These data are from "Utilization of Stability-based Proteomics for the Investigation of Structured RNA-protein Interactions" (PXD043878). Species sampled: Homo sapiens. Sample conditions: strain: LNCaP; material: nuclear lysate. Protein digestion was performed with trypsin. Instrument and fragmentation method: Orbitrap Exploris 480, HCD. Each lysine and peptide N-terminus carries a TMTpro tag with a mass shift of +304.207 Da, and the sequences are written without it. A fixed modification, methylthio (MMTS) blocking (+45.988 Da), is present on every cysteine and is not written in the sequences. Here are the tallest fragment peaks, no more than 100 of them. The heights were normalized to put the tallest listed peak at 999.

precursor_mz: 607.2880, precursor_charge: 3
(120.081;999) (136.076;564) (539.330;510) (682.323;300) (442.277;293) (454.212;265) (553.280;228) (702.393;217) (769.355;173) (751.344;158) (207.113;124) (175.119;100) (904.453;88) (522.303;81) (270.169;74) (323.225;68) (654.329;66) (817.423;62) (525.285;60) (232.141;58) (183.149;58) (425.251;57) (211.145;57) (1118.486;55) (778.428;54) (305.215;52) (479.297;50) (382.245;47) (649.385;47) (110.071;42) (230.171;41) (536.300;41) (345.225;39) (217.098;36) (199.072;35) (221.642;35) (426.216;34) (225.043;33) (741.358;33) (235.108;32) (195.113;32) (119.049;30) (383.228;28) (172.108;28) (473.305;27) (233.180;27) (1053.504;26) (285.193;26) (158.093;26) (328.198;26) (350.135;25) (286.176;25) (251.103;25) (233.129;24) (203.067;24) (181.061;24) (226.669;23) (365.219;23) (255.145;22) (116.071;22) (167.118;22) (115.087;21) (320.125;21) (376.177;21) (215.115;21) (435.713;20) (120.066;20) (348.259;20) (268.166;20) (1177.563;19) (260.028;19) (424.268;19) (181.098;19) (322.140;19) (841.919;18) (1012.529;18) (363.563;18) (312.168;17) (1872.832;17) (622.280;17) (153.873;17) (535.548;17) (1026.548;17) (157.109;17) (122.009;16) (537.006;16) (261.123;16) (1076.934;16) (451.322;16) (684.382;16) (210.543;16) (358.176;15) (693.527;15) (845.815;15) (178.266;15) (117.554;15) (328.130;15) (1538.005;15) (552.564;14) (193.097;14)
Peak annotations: 120.081 = imm. F; 136.076 = imm. Y; 157.109 = y1-H2O; 158.093 = y1-NH3; 167.118 = int. PP-CO; 175.119 = y1; 183.149 = int. PL-CO; 195.113 = int. PP; 203.067 = int. SD; 207.113 = int. SF-CO; 211.145 = int. PL; 215.115 = y2-NH3; 217.098 = int. SF-H2O; 221.642 = y4^2+; 232.141 = y2; 233.129 = int. YP-CO; 235.108 = int. SF; 261.123 = int. YP; 268.166 = int. PLG; 270.169 = y5^2+; 305.215 = whole tag; 322.140 = int. SFS; 328.198 = y3-NH3; 345.225 = y3; 350.135 = int. FSD; 358.176 = int. YPP; 365.219 = int. PPLG; 424.268 = y4-H2O; 425.251 = y4-NH3; 426.216 = a1; 442.277 = y4; 454.212 = b1; 522.303 = y5-NH3; 525.285 = a2; 539.330 = y5; 553.280 = b2; 654.329 = a3; 682.323 = b3; 702.393 = y6; 741.358 = a4; 751.344 = b4-H2O; 769.355 = b4; 817.423 = y7; 904.453 = y8; 1118.486 = b7
Rank 1: CVESFSDYPPLGR
Probability: 0.99
Chemical formula: C74[13C]7H123N17[15N]2O24S2 | Monoisotopic mass: 1818.8605 Da | Error: -10.1 ppm | Matched intensity: 80% | Backbone bonds with an ion: 12 of 12 | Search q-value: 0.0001 | Observed mass: 1818.842 Da | Cleavage: one end was not made by the enzyme | Stretches of unproven order: none